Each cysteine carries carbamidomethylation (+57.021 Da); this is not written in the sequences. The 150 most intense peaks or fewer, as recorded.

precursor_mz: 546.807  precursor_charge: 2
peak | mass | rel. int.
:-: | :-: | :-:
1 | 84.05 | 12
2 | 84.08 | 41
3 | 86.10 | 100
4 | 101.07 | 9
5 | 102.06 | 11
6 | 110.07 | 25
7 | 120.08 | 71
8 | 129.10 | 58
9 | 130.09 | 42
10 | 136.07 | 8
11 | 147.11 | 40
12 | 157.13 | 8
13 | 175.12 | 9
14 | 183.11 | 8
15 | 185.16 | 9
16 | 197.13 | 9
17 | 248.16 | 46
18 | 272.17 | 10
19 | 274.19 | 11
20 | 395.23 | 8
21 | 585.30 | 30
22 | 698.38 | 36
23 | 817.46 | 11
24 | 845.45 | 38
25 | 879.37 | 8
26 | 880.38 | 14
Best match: REGLEIFTK
Confidence: secure, 99%
Modifications: none; Molecular formula: C49H81N13O15; Calculated mass: 1091.5975 Da; Measured neutral mass: 1091.599 Da
Explained peaks: Imm-E-H2O = 84.05 | Imm-K-NH3 = 84.08 | Imm-L/I = 86.10 | Imm-E = 102.06 | Imm-F = 120.08 | y(1)-H2O = 129.10 | y(1)-NH3 = 130.09 | y(1) = 147.11 | y(2) = 248.16 | y(3) = 395.23 | b(5) = 585.30 | b(6) = 698.38 | b(7) = 845.45

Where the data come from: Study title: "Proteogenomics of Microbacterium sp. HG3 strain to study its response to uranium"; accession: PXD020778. Taxon: Microbacterium sp. Recorded for this sample: strain: HG3. Enzyme: trypsin. Acquisition instrument: Q Exactive HF.